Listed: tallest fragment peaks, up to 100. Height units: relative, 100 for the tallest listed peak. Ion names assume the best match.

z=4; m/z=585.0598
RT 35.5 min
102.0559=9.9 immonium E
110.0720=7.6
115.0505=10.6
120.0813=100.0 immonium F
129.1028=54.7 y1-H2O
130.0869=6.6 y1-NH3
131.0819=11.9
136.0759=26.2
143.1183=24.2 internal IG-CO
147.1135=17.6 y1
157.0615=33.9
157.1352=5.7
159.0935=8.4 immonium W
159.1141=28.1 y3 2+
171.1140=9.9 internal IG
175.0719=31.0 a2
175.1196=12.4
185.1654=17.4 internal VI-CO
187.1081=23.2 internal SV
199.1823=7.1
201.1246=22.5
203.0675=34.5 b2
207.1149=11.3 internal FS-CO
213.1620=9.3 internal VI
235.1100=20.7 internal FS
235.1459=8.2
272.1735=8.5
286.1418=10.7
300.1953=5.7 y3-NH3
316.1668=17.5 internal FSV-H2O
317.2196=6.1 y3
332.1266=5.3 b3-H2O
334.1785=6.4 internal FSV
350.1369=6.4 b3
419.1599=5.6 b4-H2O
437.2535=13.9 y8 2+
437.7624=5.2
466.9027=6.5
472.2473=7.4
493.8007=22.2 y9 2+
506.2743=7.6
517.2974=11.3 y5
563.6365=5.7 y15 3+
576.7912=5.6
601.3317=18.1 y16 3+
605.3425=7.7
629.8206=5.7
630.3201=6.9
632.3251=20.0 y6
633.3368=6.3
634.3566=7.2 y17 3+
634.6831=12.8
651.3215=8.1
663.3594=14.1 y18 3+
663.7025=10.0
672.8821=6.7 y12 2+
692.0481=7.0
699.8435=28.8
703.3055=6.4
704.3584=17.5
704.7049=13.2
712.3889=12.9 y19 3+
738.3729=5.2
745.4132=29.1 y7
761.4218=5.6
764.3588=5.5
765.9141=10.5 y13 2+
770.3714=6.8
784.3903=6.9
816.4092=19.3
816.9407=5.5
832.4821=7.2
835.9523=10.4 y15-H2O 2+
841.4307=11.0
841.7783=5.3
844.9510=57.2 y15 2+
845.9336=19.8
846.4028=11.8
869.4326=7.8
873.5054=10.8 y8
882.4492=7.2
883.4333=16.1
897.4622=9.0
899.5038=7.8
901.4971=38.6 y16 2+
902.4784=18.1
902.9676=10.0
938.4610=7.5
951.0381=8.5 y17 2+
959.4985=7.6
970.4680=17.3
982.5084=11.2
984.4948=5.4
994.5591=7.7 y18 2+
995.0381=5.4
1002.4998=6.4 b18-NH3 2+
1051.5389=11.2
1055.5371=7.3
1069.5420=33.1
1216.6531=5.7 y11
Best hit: SDFSVIGTWKDDIKIDAEAVK (99%)
Formula: C105H165N25O35; Calculated mass: 2336.1900 Da; Share of listed intensity explained: 56%; Backbone bonds with an ion: 15 of 20; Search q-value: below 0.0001; Neutral mass: 2336.210 Da; Order not fixed by the main ion series: S1-D2, G7-T8, A17-E18, A19-V20

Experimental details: Species in the dataset: Nitratidesulfovibrio vulgaris str. Hildenborough and Methanococcus maripaludis S2. Experimental condition: material: whole cells; medium: CCMA medium, anaerobic, 37 °C; time: stationary phase. Cleaved with trypsin. Data were collected with HCD fragmentation on Orbitrap Exploris 480.